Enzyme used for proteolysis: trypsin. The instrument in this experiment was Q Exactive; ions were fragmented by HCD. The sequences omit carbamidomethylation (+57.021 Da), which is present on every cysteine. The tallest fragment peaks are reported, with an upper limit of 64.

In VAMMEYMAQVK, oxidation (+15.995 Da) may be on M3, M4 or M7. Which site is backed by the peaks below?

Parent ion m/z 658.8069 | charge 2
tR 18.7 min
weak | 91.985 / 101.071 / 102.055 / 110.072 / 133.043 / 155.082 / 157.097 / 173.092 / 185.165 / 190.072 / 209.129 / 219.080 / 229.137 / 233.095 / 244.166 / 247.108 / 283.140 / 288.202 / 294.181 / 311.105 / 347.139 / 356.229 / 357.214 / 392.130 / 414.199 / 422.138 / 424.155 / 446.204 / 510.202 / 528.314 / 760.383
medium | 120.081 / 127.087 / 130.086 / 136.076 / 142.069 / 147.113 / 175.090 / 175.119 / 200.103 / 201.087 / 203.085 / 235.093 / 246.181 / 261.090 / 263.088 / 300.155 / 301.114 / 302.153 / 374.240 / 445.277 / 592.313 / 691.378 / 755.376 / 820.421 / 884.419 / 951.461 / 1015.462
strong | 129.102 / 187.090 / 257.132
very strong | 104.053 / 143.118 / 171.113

The site of modification is M7; the peptide is VAMMEYM[Oxidation]AQVK. M7 accounts for y5 at 592.313, y6 at 755.376 and y7 at 884.419, which M4 cannot do. The observation of b3 at 302.153, y6 at 755.376 and y7 at 884.419 is consistent with M7 and inconsistent with M3.

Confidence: high
Peak annotations:
147.113: y1
246.181: y2
374.240: y3
445.277: y4
592.313: y5
755.376: y6
884.419: y7
1015.462: y8
171.113: b2
302.153: b3
129.102: y1-H2O
130.086: y1-NH3
356.229: y3-H2O
357.214: y3-NH3
528.314: y5-CH4SO
691.378: y6-CH4SO
820.421: y7-CH4SO
951.461: y8-CH4SO
143.118: a2
175.090: int(AM-CO)
200.103: int(AQ)
203.085: int(AM)
219.080: int(M[Oxidation]A)
233.095: int(ME-CO)
235.093: int(MM-CO)
261.090: int(ME)
263.088: int(MM)
311.105: int(YM[Oxidation])
347.139: int(M[Oxidation]AQ)
392.130: int(MME)
424.155: int(MEY)
446.204: int(M[Oxidation]AQV)
510.202: int(YM[Oxidation]AQ)
101.071: immonium Q
102.055: immonium E
104.053: immonium M
136.076: immonium Y